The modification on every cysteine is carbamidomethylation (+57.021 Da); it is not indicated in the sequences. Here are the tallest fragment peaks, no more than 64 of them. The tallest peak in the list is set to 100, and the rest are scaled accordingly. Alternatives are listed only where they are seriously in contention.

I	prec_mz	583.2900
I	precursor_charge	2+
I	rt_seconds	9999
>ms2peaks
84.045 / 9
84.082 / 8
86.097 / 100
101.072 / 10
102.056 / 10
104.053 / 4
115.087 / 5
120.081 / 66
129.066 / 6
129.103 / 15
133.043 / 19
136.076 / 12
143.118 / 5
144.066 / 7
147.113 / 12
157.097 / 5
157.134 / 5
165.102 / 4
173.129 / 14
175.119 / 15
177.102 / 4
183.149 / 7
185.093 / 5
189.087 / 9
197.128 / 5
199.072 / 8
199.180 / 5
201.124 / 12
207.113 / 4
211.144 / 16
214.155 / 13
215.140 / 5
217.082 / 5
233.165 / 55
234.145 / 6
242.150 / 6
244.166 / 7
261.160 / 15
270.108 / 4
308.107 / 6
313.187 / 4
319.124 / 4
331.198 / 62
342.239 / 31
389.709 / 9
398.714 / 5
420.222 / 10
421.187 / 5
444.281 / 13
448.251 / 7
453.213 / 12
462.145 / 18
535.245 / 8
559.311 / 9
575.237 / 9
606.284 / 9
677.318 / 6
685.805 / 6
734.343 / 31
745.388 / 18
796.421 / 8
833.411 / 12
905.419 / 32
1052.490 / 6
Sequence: LFCWDIPSK
Estimated probability: 99%
PTMs: only the fixed ones
Elemental formula: C55H80N12O14S
Monoisotopic mass: 1164.5638 Da
Error: +1.4 ppm
Intensity explained: 60%
Precursor neutral mass: 1164.565 Da
Fragment matches: 84.082 -> imm K-NH3; 86.097 -> imm L/I; 120.081 -> imm F; 129.103 -> y1-H2O; 133.043 -> imm C(cam); 147.113 -> y1; 157.097 -> PS-CO internal; 183.149 -> IP-CO internal; 185.093 -> PS internal; 211.144 -> IP internal; 233.165 -> a2; 234.145 -> y2; 261.160 -> b2; 308.107 -> FC internal; 313.187 -> y3-H2O; 331.198 -> y3; 421.187 -> b3; 444.281 -> y4; 453.213 -> y7²⁺; 462.145 -> CWD internal; 559.311 -> y5; 745.388 -> y6; 905.419 -> y7; 1052.490 -> y8

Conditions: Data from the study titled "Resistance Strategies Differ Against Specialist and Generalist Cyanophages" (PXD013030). Experimental condition: organism: Synechococcus; treatment: cyanophage infection. The digesting enzyme was trypsin. MS2 spectra: HCD, acquired on Q Exactive.